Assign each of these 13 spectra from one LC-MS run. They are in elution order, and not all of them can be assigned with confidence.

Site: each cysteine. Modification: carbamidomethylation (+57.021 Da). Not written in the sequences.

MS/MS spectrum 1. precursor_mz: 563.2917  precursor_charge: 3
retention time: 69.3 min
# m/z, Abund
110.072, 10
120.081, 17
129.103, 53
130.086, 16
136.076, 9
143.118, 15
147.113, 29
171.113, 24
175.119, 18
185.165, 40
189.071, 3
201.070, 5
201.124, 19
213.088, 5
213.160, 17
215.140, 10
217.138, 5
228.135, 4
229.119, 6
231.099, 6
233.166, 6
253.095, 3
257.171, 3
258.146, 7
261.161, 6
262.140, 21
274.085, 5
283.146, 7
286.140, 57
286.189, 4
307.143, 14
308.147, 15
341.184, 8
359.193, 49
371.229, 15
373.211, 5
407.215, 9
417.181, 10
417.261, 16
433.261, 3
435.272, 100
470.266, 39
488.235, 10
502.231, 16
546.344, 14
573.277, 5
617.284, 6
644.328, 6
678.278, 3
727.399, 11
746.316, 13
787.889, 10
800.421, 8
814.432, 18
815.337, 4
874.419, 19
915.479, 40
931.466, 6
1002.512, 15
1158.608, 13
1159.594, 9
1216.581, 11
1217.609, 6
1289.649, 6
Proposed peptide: LGDIMGVKKEEEPDK (0.99)
Share of listed intensity explained: 40%
Annotation:
286.140: b(3)
129.103: y(1)-H2O
359.193: y(3)
147.113: y(1)
171.113: b(2)
262.140: y(2)
874.419: y(7)
130.086: y(1)-NH3
143.118: a(2)
1002.512: y(8)
1158.608: y(10)
746.316: y(6)
488.235: y(4)
417.181: int(GDIM)
787.889: y(14)^2+
341.184: y(3)-H2O
258.146: a(3)
1289.649: y(11)
617.284: y(5)

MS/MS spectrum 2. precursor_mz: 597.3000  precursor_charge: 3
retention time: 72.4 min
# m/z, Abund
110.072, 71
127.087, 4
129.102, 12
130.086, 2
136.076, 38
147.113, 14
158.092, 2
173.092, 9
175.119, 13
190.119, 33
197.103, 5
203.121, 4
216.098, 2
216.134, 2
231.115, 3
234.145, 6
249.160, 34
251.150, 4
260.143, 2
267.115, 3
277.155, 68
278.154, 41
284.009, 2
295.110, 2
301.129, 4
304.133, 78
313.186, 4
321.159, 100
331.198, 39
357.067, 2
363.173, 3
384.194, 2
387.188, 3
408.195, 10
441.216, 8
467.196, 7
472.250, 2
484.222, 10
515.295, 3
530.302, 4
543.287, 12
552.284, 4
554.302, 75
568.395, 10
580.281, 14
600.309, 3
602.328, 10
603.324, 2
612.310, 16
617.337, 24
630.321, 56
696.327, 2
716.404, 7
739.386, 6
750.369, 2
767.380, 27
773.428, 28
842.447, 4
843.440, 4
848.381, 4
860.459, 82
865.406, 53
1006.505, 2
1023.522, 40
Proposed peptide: RDSLASHYSGVSQNIR (0.90)
Share of listed intensity explained: 40%
Annotation:
860.459: y(8)
110.072: immonium H
630.321: b(6)
1023.522: y(9)
136.076: immonium Y
773.428: y(7)
767.380: b(7)
617.337: y(5)
612.310: b(6)-H2O
175.119: y(1)
543.287: b(5)
602.328: a(6)
716.404: y(6)
739.386: a(7)
843.440: y(8)-NH3
842.447: y(8)-H2O
530.302: y(4)
387.188: int(DSLA)
600.309: y(5)-NH3
515.295: a(5)
1006.505: y(9)-NH3
158.092: y(1)-NH3
472.250: b(4)
384.194: b(7)^2+

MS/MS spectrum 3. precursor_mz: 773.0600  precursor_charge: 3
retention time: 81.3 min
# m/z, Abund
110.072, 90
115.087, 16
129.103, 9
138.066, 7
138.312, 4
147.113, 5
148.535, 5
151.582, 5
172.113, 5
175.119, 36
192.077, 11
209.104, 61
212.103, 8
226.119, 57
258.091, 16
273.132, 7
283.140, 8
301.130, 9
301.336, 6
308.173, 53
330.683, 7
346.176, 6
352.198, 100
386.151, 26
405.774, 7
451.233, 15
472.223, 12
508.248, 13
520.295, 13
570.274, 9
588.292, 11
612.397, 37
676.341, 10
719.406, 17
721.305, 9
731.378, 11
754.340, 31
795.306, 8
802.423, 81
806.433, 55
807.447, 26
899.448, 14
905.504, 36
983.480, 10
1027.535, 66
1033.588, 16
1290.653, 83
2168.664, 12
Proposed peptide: TLHPAPNAPQPCQVSSLSERK (0.90)
Share of listed intensity explained: 69%
Annotation:
352.198: b(3)
110.072: immonium H
1290.653: y(11)
802.423: b(8)
1027.535: b(10)
226.119: int(PQ)
806.433: y(7)
308.173: y(5)-NH3^2+
905.504: y(8)
386.151: int(QPC)
719.406: y(6)
258.091: int(PC)
451.233: int(PAPNA)
899.448: y(16)^2+
520.295: b(5)
508.248: int(PNAPQ)
588.292: y(10)-H2O^2+
731.378: b(7)
983.480: y(18)^2+
129.103: y(1)-H2O
283.140: int(APN)
212.103: int(PN)
147.113: y(1)

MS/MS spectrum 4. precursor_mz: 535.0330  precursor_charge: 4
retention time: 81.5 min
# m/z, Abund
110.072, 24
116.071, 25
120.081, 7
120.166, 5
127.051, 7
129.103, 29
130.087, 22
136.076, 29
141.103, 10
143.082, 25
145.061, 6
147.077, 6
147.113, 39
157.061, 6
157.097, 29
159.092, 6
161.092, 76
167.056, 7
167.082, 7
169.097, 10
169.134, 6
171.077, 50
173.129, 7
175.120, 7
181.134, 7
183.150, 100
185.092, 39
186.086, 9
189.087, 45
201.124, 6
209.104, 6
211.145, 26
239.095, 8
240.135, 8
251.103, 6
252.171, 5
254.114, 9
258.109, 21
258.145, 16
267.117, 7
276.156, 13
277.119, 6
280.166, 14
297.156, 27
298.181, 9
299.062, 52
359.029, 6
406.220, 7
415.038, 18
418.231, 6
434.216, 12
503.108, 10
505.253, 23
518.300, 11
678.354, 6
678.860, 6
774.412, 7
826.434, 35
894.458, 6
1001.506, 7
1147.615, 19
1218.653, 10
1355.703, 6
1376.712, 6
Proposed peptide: TSSPIPAQHAPRPYASSLEK (0.90)
Share of listed intensity explained: 47%
Annotation:
161.092: a(2)
171.077: b(2)-H2O
189.087: b(2)
147.113: y(1)
826.434: y(15)^2+
136.076: immonium Y
129.103: y(1)-H2O
297.156: int(PAQ)
110.072: immonium H
505.253: int(PAQHA)
130.087: y(1)-NH3
258.109: b(3)-H2O
1147.615: y(10)
258.145: y(2)-H2O
276.156: y(2)
434.216: int(PAQH)
1218.653: y(11)
894.458: y(8)
678.860: y(12)^2+ isotope
678.354: y(12)^2+
1355.703: y(12)

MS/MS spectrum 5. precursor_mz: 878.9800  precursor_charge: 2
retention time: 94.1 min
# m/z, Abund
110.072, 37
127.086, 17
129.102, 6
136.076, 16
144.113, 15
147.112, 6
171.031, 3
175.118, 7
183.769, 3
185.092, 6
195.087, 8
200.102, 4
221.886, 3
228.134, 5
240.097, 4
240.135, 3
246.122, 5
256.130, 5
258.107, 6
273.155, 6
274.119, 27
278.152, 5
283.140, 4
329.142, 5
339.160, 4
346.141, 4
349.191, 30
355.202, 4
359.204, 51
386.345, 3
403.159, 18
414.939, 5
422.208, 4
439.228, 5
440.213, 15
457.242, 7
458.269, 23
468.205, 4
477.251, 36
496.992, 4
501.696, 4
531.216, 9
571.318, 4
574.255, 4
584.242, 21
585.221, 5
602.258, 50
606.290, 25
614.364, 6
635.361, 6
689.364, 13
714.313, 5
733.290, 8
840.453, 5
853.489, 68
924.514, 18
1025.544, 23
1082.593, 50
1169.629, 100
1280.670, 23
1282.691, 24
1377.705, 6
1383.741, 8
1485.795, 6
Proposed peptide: (carb)-KTTTLSGTAPAAGVVPSR (0.95)
Share of listed intensity explained: 45%
Annotation:
1169.629: y(13)
853.489: y(9)
359.204: y(3)
1082.593: y(12)
1282.691: y(14)
458.269: y(4)
924.514: y(10)
144.113: a(1)
1383.741: y(15)
175.118: y(1)
457.242: b(4)-H2O
614.364: y(6)
273.155: b(2)
185.092: int(PS)
228.134: int(AGV)
256.130: b(2)-NH3
571.318: b(5)-NH3
200.102: int(AAG)
240.135: int(APA)

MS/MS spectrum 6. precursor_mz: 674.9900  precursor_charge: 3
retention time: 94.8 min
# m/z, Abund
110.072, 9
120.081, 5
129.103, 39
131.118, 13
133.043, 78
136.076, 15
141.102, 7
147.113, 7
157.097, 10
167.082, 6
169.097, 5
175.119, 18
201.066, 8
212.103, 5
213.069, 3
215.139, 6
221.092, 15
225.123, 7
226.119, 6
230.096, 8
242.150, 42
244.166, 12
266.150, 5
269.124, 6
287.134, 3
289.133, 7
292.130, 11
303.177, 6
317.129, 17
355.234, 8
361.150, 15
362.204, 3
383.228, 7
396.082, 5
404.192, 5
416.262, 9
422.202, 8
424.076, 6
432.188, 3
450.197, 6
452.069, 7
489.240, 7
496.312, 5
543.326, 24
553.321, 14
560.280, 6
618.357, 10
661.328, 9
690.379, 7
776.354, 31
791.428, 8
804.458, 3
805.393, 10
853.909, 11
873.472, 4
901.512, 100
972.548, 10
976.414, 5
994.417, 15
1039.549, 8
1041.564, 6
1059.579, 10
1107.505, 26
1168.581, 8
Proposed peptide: GVCPPASADETFTHHLQR (0.99)
Share of listed intensity explained: 34%
Annotation:
133.043: immonium C(cam)
129.103: a(2)
175.119: y(1)
317.129: b(3)
553.321: y(4)
853.909: y(15)^2+
157.097: b(2)
805.393: y(14)^2+
416.262: y(3)
110.072: immonium H
1168.581: y(9)
791.428: y(6)
1039.549: y(8)
289.133: a(3)
690.379: y(5)
303.177: y(2)
120.081: immonium F
266.150: int(PPA)

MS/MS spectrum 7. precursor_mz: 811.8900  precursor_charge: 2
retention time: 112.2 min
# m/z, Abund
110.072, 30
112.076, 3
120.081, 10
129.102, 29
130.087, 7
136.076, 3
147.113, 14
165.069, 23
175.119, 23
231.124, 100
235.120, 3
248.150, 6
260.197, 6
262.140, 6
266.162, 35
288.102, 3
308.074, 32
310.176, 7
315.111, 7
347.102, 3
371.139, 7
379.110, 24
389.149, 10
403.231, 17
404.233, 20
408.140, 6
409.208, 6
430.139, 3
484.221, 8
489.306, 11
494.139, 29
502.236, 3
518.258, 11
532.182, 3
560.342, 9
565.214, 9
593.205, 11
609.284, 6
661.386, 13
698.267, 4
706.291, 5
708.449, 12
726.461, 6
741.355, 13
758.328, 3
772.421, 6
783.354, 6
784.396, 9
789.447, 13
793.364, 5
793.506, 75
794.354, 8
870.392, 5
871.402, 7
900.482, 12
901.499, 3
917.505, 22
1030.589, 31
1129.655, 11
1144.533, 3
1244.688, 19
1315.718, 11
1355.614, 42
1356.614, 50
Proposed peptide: M(ox)CADVLQQTATQIK (0.90)
Share of listed intensity explained: 36%
Annotation:
308.074: b(2)
1030.589: y(9)
129.102: y(1)-H2O
494.139: b(4)
379.110: b(3)
917.505: y(8)
1244.688: y(11)
147.113: y(1)
789.447: y(7)
661.386: y(6)
900.482: y(8)-NH3
1315.718: y(12)
1129.655: y(10)
593.205: b(5)
489.306: y(4)
560.342: y(5)
565.214: a(5)
130.087: y(1)-NH3
315.111: b(3)-CH4SO
772.421: y(7)-NH3
260.197: y(2)
706.291: b(6)
430.139: b(4)-CH4SO
347.102: int(CAD)

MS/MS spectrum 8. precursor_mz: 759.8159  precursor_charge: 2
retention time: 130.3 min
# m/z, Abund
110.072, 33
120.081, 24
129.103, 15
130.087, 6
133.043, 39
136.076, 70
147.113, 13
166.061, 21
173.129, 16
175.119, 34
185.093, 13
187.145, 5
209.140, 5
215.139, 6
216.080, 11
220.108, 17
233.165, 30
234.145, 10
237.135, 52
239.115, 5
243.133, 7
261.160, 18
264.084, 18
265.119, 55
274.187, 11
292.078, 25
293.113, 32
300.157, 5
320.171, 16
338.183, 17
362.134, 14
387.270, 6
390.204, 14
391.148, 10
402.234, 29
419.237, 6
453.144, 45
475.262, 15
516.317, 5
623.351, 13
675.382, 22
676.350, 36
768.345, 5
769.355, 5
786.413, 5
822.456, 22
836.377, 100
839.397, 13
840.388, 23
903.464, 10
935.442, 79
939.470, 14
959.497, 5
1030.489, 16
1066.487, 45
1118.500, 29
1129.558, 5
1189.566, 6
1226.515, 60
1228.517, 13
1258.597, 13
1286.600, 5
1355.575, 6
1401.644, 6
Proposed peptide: YECMVCCELVR (0.99)
Share of listed intensity explained: 52%
Annotation:
836.377: y(6)
935.442: y(7)
136.076: immonium Y
1226.515: y(9)
265.119: a(2)
1066.487: y(8)
453.144: b(3)
133.043: immonium C(cam)
676.350: y(5)
175.119: y(1)
293.113: b(2)
292.078: int(CM)
264.084: int(CM-CO)
274.187: y(2)
391.148: int(CMV)
243.133: int(EL)
387.270: y(3)
1355.575: y(10)
215.139: int(EL-CO)
516.317: y(4)
Likely also present: FLEVDEYPEHIK/2 at m/z 759.88, with y(1) 147.113, b(2) 261.160, b(3) 390.204, y(5) 623.351, y(6) 786.413, y(8) 1030.489, y(9) 1129.558, y(10) 1258.597

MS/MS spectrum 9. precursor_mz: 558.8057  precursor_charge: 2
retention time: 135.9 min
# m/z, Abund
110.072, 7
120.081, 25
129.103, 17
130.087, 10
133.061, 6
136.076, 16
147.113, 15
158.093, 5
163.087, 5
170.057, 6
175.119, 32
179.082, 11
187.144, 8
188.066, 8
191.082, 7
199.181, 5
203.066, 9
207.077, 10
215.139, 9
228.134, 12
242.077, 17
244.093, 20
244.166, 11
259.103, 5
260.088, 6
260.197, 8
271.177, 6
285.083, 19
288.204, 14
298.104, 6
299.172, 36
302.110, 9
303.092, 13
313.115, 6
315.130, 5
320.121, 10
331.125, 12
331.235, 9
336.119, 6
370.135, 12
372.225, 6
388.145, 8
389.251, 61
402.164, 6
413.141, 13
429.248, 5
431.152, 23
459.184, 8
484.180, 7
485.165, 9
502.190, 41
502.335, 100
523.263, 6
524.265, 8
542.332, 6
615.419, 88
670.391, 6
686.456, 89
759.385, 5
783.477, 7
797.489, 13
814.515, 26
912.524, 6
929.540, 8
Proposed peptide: (carb)-GSDQAIITLR (0.99)
Share of listed intensity explained: 66%
Annotation:
502.335: y(4)
686.456: y(6)
615.419: y(5)
389.251: y(3)
502.190: b(5)
175.119: y(1)
814.515: y(7)
431.152: b(4)
244.093: int(DQ)
285.083: b(3)-H2O
288.204: y(2)
797.489: y(7)-NH3
413.141: b(4)-H2O
303.092: b(3)
331.125: int(SDQ)
215.139: int(IT)
203.066: int(SD)
485.165: b(5)-NH3
929.540: y(8)
187.144: int(IT-CO)
188.066: b(2)
484.180: b(5)-H2O
313.115: int(SDQ-H2O)
271.177: y(2)-NH3
170.057: b(2)-H2O
912.524: y(8)-NH3
402.164: int(SDQA)
372.225: y(3)-NH3
315.130: int(DQA)
158.093: y(1)-NH3

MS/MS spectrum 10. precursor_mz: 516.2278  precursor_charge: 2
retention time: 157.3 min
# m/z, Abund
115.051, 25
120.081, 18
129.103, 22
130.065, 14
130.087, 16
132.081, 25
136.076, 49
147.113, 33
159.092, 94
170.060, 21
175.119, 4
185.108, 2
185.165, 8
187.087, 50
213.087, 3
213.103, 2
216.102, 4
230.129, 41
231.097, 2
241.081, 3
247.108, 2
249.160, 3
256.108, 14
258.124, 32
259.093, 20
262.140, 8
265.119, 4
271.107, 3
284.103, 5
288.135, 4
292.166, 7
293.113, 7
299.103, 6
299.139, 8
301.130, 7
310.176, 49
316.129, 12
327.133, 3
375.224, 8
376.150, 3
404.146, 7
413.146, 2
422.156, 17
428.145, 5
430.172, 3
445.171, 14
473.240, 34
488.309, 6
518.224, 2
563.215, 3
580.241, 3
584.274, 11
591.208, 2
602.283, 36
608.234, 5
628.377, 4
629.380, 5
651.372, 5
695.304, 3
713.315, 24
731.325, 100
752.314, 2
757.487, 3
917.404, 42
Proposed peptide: (carb)-AWEEYYK (0.99)
Share of listed intensity explained: 67%
Annotation:
731.325: y(5)
159.092: immonium W
310.176: y(2)
136.076: immonium Y
917.404: y(6)
602.283: y(4)
473.240: y(3)
147.113: y(1)
115.051: b(1)
713.315: y(5)-H2O
129.103: y(1)-H2O
259.093: int(EE)
422.156: int(EEY)
130.087: y(1)-NH3
445.171: int(WEE)
316.129: int(WE)
584.274: y(4)-H2O
299.139: int(YY-CO)
404.146: int(EEY-H2O)
293.113: int(EY)
301.130: b(2)
292.166: y(2)-H2O
608.234: int(WEEY)
288.135: int(WE-CO)
265.119: int(EY-CO)
430.172: b(3)
241.081: int(EE-H2O)
327.133: int(YY)
231.097: int(EE-CO)

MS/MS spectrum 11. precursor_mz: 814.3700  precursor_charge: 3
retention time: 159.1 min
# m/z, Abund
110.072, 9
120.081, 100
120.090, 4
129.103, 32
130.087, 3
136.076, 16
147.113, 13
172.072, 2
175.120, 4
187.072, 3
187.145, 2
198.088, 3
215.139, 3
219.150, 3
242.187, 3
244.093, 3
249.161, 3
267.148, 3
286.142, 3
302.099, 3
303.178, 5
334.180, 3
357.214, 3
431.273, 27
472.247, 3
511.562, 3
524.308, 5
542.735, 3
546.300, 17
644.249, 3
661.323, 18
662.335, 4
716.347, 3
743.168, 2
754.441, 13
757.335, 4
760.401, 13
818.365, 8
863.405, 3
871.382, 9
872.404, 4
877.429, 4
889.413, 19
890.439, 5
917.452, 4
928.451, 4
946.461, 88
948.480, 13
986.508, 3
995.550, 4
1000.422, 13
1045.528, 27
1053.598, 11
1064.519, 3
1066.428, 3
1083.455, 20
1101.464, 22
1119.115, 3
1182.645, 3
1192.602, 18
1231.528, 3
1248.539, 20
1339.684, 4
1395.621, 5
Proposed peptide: NGYHGDLNETFFVGEVDDGARK at M+1 (0.80); else NGYHGDLN(deam)ETFFVGEVDDGARK (0.05)
Annotation (best match):
120.081: immonium F
946.461: y(9)
129.103: y(1)-H2O
431.273: y(4)
1045.528: y(10)
1101.464: b(10)
1083.455: b(10)-H2O
1248.539: b(11)
661.323: y(6)
1192.602: y(11)
546.300: y(5)
136.076: immonium Y
1000.422: b(9)
760.401: y(7)
147.113: y(1)
871.382: b(8)
110.072: immonium H
1395.621: b(12)
890.439: y(16)-NH3^2+
928.451: y(9)-H2O
1339.684: y(12)
872.404: y(8)-NH3
757.335: b(7)
130.087: y(1)-NH3
1231.528: b(11)-NH3
644.249: b(6)
187.072: int(GE)
286.142: int(GDL)
244.093: int(NE)
172.072: b(2)

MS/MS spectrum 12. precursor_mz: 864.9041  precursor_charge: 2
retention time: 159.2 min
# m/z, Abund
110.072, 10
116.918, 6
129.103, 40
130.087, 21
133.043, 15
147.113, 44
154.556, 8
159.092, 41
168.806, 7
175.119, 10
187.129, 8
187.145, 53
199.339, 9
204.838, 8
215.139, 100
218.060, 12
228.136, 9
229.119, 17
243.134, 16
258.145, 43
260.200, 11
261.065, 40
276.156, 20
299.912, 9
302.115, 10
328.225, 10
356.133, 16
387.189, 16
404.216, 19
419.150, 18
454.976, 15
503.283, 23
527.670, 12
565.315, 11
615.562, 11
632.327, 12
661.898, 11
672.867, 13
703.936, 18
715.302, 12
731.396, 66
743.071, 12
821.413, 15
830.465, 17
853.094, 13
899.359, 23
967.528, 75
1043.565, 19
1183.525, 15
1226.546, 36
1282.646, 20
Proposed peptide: (carb)-GCWDSIHVVEVQEK (0.99)
Share of listed intensity explained: 53%
Annotation:
967.528: y(8)
731.396: y(6)
147.113: y(1)
258.145: y(2)-H2O
159.092: immonium W
261.065: b(2)
129.103: y(1)-H2O
899.359: b(7)
503.283: y(4)
130.087: y(1)-NH3
276.156: y(2)
404.216: y(3)
419.150: a(3)
830.465: y(7)
229.119: int(VE)
387.189: y(3)-NH3
133.043: immonium C(cam)
632.327: y(5)
110.072: immonium H
302.115: int(WD)
228.136: int(VQ)

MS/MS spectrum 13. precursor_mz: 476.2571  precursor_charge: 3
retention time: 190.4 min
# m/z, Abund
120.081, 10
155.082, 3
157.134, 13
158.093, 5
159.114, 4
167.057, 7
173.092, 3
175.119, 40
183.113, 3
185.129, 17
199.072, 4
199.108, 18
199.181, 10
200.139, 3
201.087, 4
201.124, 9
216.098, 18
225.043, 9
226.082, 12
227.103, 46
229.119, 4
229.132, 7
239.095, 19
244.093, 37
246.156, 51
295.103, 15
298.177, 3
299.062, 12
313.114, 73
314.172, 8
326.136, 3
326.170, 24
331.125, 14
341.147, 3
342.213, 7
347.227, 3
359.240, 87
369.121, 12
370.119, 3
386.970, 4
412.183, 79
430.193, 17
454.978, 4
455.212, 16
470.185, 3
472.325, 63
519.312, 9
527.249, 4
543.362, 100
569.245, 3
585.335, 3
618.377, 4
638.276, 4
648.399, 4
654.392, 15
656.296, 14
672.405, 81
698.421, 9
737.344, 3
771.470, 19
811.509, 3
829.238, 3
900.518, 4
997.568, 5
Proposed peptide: NESVPEVEALLAR (0.98)
Share of listed intensity explained: 84%
Annotation:
543.362: y(5)
359.240: y(3)
672.405: y(6)
412.183: b(4)-H2O
313.114: b(3)-H2O
472.325: y(4)
246.156: y(2)
227.103: int(PE)
175.119: y(1)
244.093: b(2)
326.170: int(VPE)
771.470: y(7)
216.098: a(2)
199.108: int(PE-CO)
185.129: int(AL)
430.193: b(4)
455.212: int(PEVE)
654.392: y(6)-H2O
656.296: b(6)
331.125: b(3)
157.134: int(AL-CO)
226.082: b(2)-H2O
201.124: int(EV-CO)
314.172: int(EAL)
342.213: y(3)-NH3
229.132: y(2)-NH3
158.093: y(1)-NH3
997.568: y(9)
638.276: b(6)-H2O
900.518: y(8)
527.249: b(5)
201.087: int(EA)
229.119: int(EV)
173.092: int(EA-CO)
737.344: b(7)-H2O

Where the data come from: The sample is from Homo sapiens. Conditions of this sample: strain: HEK293T; material: cells; method: Q Exactive, data-dependent MS/MS. The protein sample was treated with trypsin for digestion. Fragment ions were generated by HCD.